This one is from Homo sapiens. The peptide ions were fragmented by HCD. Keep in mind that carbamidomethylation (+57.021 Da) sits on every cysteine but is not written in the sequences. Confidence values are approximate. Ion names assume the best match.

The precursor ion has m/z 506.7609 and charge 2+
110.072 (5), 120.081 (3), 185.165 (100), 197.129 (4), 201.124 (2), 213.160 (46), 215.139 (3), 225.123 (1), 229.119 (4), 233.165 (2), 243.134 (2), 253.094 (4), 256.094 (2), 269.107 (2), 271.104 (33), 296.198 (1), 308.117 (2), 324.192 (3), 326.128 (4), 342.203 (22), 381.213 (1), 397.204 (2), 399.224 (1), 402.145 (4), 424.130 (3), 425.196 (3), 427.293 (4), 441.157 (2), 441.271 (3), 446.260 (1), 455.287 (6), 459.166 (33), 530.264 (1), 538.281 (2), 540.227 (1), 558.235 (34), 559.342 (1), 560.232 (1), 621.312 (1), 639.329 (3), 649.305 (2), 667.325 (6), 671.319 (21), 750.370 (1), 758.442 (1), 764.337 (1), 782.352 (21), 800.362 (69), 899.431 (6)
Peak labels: 271.104 is y2, 402.145 is y3, 459.166 is y4, 558.235 is y5, 671.319 is y6, 800.362 is y7, 899.431 is y8, 213.160 is b2, 342.203 is b3, 455.287 is b4, 253.094 is y2-H2O, 441.157 is y4-H2O, 540.227 is y5-H2O, 782.352 is y7-H2O, 324.192 is b3-H2O, 185.165 is a2, 427.293 is a4, 201.124 is internal VE-CO, 215.139 is internal EI-CO, 225.123 is internal EI-H2O, 229.119 is internal VE, 243.134 is internal EI, 269.107 is internal MH, 326.128 is internal GMH, 399.224 is internal EIVG, 425.196 is internal VGMH, 441.271 is internal VEIV, 110.072 is H immonium
Interpretation: LVEIVGMHD (confidence 99%)
Molecular formula: C44H73N11O14S
Calculated monoisotopic mass: 1011.5059 Da
Mass error: +1.3 ppm
Explained intensity: 91%
Bonds covered: 7 of 8
Measured neutral mass: 1011.507 Da